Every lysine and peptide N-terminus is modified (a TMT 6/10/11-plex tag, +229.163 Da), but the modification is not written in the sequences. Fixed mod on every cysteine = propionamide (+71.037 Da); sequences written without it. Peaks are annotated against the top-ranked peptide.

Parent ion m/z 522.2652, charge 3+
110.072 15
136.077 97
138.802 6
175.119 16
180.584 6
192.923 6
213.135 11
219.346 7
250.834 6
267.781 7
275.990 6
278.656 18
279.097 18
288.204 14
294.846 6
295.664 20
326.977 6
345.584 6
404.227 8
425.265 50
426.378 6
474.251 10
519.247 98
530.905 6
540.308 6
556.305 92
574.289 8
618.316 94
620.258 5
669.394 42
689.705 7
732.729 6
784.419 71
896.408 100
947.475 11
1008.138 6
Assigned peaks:
110.072 → immonium H
136.077 → immonium Y
175.119 → y1
213.135 → y3(2+)
278.656 → y4(2+)
279.097 → internal YD
288.204 → y2
404.227 → b1
425.265 → y3
474.251 → y7(2+)
519.247 → b2
556.305 → y4
618.316 → b3
669.394 → y5
784.419 → y6
896.408 → b5
947.475 → y7
Proposed sequence: CDVYDIMHLR
How sure: 99%
Competing matches: -
Mods: only the fixed ones
Chemical formula: C65[13C]4H110N17[15N]O19S2
Theoretical neutral mass: 1563.7741 Da
Share of listed intensity explained: 86%
Precursor neutral mass: 1563.774 Da

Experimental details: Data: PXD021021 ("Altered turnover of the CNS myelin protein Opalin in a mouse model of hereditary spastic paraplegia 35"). Origin (species): Mus musculus. Conditions of this sample: material: brain myelin; mixed conditions: wild type and FA2H knockout at 6, 13 and 17 months. Proteins were subjected to digestion with trypsin. What were the spectra measured on? LTQ Orbitrap Velos. The software merged each recognised isotope cluster into one peak at charge 1.